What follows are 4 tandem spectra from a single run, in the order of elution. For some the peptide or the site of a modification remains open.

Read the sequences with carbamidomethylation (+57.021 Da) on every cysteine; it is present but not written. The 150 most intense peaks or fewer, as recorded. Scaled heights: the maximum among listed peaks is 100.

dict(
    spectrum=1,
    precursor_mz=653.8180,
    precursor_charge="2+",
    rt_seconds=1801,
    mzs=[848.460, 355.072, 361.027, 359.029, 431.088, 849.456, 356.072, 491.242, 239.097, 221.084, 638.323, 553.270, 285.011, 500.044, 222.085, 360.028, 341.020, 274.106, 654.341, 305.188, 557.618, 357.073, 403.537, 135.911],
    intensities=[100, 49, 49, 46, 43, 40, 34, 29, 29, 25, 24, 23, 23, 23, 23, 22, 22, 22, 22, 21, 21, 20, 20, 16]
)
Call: DASGQPIFN[Deamidated]ASAK
Estimated probability: 0.80
Labelled peaks: 274.106 -> b3, 305.188 -> y3, 491.242 -> y5, 638.323 -> y6, 848.460 -> y8, 849.456 -> y8+i

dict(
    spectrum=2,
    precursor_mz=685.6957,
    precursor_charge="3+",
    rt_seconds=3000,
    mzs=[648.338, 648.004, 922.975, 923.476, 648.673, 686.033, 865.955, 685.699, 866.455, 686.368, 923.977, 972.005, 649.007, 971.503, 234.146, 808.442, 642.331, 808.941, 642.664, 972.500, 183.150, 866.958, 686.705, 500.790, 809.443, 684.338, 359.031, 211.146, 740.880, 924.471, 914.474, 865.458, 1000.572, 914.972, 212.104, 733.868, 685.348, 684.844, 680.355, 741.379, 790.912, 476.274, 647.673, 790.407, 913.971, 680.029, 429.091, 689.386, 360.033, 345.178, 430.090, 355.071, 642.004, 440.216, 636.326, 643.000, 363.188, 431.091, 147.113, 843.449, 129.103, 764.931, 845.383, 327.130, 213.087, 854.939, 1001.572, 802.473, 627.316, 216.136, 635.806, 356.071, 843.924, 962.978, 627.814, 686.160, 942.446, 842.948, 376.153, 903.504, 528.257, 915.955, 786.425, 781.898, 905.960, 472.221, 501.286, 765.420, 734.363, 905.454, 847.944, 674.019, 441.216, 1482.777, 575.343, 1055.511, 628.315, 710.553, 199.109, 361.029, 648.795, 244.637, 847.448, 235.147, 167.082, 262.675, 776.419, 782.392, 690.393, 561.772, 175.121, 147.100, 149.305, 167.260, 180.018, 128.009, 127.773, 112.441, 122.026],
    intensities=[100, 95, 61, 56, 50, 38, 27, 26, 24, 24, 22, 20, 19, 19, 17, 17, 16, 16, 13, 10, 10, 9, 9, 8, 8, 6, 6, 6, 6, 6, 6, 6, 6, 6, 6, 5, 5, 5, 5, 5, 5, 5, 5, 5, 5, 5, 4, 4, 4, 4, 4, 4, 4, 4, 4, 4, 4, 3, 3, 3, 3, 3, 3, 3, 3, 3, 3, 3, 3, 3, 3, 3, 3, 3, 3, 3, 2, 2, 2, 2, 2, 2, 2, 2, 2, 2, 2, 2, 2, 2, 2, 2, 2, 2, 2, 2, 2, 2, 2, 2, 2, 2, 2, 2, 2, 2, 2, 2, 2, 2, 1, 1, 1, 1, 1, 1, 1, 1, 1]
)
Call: LPNN[Deamidated]SSRPSTPTINVLESK
Estimated probability: 0.70
Close rivals: LPN[Deamidated]NSSRPSTPTINVLESK - 0.25
Labelled peaks for the leading candidate: 129.103 -> y1-18, 147.113 -> y1, 183.150 -> a2, 199.109 -> internal-TP, 211.146 -> b2, 212.104 -> internal-PN, 216.136 -> y2-18, 234.146 -> y2, 235.147 -> y2+i, 327.130 -> internal-PNN[Deamidated], 345.178 -> y3-18, 363.188 -> y3, 440.216 -> b4, 441.216 -> b4+i, 476.274 -> y4, 500.790 -> y9^2, 528.257 -> b10^2, 575.343 -> y5, 627.316 -> b12^2, 627.814 -> b12^2+i, 628.315 -> b12^2+2i, 648.004 -> y18^3, 648.338 -> y18^3+i, 648.673 -> y18^3+2i, 649.007 -> y18^3+3i, 680.029 -> precursor-17^3, 685.699 -> precursor^3, 686.033 -> precursor^3+i, 686.368 -> precursor^3+2i, 686.705 -> precursor^3+3i, 689.386 -> y6, 690.393 -> y6+i, 740.880 -> b14^2, 741.379 -> b14^2+i, 764.931 -> y14^2, 781.898 -> b15-17^2, 790.407 -> b15^2, 790.912 -> b15^2+i, 802.473 -> y7, 808.442 -> y15^2, 808.941 -> y15^2+i, 809.443 -> y15^2+2i, 865.955 -> y16^2, 866.455 -> y16^2+i, 866.958 -> y16^2+2i, 913.971 -> y17-18^2, 914.474 -> y17-17^2, 914.972 -> y17-17^2+i, 922.975 -> y17^2, 923.476 -> y17^2+i, 923.977 -> y17^2+2i, 924.471 -> y17^2+3i, 962.978 -> y18-17^2, 971.503 -> y18^2, 972.005 -> y18^2+i, 972.500 -> y18^2+2i, 1000.572 -> y9, 1001.572 -> y9+i, 1055.511 -> b10

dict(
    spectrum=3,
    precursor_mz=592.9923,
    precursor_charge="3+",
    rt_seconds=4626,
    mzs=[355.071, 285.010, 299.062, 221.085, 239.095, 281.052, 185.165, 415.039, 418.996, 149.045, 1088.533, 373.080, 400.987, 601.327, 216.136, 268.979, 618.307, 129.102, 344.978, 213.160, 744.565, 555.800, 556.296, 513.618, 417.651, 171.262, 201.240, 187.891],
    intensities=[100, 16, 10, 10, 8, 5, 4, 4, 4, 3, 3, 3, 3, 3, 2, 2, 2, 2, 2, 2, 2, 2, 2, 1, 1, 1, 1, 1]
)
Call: IVISKFPFQDPDLEK as its M+1 isotope
Estimated probability: 0.80
Labelled peaks: 129.102 -> y1-18, 185.165 -> a2, 213.160 -> b2, 601.327 -> y5, 618.307 -> y10^2, 1088.533 -> y9

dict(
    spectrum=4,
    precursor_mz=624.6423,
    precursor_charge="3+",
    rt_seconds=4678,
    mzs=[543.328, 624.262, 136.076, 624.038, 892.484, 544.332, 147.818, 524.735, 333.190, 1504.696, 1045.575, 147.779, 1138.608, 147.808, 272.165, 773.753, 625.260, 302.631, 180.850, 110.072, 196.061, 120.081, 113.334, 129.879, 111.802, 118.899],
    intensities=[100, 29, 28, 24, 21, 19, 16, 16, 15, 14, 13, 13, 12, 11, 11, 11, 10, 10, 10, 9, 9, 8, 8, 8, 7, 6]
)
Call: TM[Oxidation]EAFHFVSYVPITGR as its M+1 isotope
Estimated probability: 0.75
Labelled peaks: 110.072 -> imm. H, 120.081 -> imm. F, 136.076 -> imm. Y, 272.165 -> y5^2, 333.190 -> y3, 524.735 -> b9-18^2, 543.328 -> y5, 544.332 -> y5+i, 892.484 -> y8, 1138.608 -> y10

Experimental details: organism=Homo sapiens. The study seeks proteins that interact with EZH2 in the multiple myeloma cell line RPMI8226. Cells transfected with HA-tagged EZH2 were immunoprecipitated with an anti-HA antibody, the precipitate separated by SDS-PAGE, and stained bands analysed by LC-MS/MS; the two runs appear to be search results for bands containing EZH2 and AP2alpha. Anti-HA immunoprecipitation from HA-EZH2-transfected RPMI8226 cells; SDS-PAGE, Coomassie-stained bands excised, reduced/alkylated, trypsin digested; nano-LC-MS/MS on LTQ Orbitrap with 1100 HPLC. Experimental condition: strain: RPMI8226; material: myeloma cell line immunoprecipitate; genotype: transfected with HA-EZH2 plasmid; treatment: anti-HA immunoprecipitation (bait HA-EZH2); extract: anti-HA immunoprecipitate, SDS-PAGE gel band, trypsin digest. Enzymatic digestion was performed using trypsin. Acquired on LTQ Orbitrap with HCD.